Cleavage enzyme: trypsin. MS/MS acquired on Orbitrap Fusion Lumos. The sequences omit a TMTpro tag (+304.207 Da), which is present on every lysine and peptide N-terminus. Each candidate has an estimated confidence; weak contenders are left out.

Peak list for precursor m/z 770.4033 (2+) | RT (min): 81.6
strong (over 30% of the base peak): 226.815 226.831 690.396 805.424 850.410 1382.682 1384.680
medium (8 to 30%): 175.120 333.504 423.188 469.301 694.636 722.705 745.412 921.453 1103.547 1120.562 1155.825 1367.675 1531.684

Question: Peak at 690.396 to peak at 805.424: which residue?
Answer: A residue mass of 115.027, that of aspartate (D), matches the observed gap of 115.028.

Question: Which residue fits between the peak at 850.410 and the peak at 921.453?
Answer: Subtraction gives 71.043, which matches the residue mass of alanine (A) (71.037).

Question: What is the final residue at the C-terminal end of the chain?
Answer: R (arginine).

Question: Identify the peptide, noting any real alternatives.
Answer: DSLDDAISMLR
Confidence: 99%
Also possible: nothing close

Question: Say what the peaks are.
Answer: {"y1": 175.120, "y6": 690.396, "y7": 805.424, "b5": 850.410, "b6": 921.453, "b8-18": 1103.547, "y10": 1120.562}

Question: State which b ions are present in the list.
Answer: b5 and b6.